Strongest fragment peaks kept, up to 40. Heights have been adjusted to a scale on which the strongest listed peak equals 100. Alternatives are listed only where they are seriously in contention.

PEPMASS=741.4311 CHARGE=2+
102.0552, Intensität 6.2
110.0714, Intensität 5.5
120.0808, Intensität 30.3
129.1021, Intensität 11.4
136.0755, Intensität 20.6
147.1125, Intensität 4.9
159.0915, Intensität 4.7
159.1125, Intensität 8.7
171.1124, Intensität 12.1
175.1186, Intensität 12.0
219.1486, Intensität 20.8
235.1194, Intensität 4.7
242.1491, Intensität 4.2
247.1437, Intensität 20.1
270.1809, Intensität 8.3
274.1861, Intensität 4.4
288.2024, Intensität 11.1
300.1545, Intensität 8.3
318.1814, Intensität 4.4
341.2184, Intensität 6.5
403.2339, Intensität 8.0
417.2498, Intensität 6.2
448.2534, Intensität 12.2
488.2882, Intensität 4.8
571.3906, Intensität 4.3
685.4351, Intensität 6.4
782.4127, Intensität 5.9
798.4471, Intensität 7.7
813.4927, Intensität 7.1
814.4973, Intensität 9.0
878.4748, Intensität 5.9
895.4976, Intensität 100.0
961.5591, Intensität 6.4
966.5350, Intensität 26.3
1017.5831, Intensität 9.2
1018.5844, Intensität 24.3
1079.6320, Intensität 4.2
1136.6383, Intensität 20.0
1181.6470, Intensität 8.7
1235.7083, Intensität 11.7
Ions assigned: 895.4976 [y8]; 120.0808 [imm. F]; 966.5350 [y9]; 219.1486 [a2]; 247.1437 [b2]; 1136.6383 [y11]; 448.2534 [y8 2+]; 171.1124 [GL internal]; 1235.7083 [y12]; 288.2024 [y2]; 270.1809 [VGL internal]; 403.2339 [b4]; 798.4471 [y7]; 341.2184 [VGLA internal]; 878.4748 [y8-NH3]; 242.1491 [IQ internal]; 1079.6320 [b11]
Rank 1: FVVGLAPGPIQDRL, probability 90%
PTMs: none
Monoisotopic mass: 1480.8402 Da
Mass error: +5.0 ppm
Intensity explained: 62%
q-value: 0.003
Species: Aedes aegypti
Observed mass: 1480.848 Da

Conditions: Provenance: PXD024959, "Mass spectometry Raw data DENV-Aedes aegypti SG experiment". Organisms in this study: Aedes aegypti and Dengue virus. The study looks for Aedes aegypti salivary gland proteins that bind dengue virus particles. Sucrose-purified DENV2 virions were incubated with or without salivary gland extract, re-purified on a sucrose gradient and analysed by LC-MS/MS in three biological replicates. Candidate binders were then tested by RNAi in cells and mosquitoes. Proteolysis: trypsin.